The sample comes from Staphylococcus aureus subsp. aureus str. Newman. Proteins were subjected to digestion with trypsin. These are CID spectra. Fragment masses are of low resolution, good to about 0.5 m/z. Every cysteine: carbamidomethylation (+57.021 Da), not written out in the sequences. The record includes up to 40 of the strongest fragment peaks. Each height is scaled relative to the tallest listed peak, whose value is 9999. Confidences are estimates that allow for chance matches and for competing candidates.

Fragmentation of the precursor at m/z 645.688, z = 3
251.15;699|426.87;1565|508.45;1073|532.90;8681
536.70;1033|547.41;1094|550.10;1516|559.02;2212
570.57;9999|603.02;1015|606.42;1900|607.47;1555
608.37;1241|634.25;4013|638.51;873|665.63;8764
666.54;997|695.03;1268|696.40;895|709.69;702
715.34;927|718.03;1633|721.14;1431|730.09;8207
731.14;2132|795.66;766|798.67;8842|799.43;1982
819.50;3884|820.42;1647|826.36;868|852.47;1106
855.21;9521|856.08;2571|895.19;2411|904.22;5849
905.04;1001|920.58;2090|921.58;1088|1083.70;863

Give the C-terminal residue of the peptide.
R (arginine).

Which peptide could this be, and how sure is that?
LIIHEPTRDEAIMAGIR (99%)

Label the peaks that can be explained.
- 532.90: y14³⁺
- 547.41: y5
- 550.10: b15³⁺
- 570.57: y15³⁺
- 603.02: b10²⁺
- 606.42: b5
- 638.51: b11²⁺
- 665.63: y12²⁺
- 695.03: b12²⁺
- 730.09: y13²⁺
- 795.66: b14²⁺
- 798.67: y14²⁺
- 855.21: y15²⁺

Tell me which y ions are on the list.
y5, y12, y13, y14 and y15.

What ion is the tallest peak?
The m/z 570.57 peak is y15³⁺, meaning the last 15 residues (IHEPTRDEAIMAGIR), charge 3+.